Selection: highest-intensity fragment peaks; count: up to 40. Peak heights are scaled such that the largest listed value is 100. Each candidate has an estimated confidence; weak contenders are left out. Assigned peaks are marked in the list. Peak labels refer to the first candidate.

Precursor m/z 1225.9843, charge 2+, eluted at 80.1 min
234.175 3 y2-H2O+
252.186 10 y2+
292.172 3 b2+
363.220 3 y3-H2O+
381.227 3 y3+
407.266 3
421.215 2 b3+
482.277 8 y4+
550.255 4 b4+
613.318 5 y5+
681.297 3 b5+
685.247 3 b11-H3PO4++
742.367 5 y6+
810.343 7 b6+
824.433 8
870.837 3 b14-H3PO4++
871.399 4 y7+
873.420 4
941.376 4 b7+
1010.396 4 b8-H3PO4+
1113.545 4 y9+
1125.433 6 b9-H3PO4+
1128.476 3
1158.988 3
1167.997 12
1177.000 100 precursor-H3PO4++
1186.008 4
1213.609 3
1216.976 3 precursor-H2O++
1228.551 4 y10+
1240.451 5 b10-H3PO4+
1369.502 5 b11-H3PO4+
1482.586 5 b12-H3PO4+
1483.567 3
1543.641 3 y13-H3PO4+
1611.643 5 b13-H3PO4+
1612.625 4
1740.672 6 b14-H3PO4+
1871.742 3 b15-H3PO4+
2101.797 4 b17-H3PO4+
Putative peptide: R[Label:13C(6)]EEEMEMS[Phospho]DDEIEEMTETK[Label:2H(4)]
How sure: secure
Runners-up: none in contention
Mods: a heavy SILAC label on R1, phosphorylation on S8 and a SILAC label on K19
Molecular formula: C86[13C]6H146[2H]4N23O46PS3
Error: +3.4 ppm
Intensity explained: 83%
Bonds covered: 14 of 18
Organism: Homo sapiens
Measured neutral mass: 2449.954 Da

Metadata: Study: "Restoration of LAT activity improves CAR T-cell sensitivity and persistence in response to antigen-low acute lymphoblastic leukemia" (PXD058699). Source organism: Homo sapiens. Experimental condition: strain: Jurkat (CD22BBz CAR clone) co-incubated with NALM6; material: cells; time: 15 min co-incubation; extract: phosphopeptides (TiO2 and Fe-NTA enrichment); fraction: high pH fraction 6. enzyme=trypsin. Instrument: Q Exactive HF-X, HCD.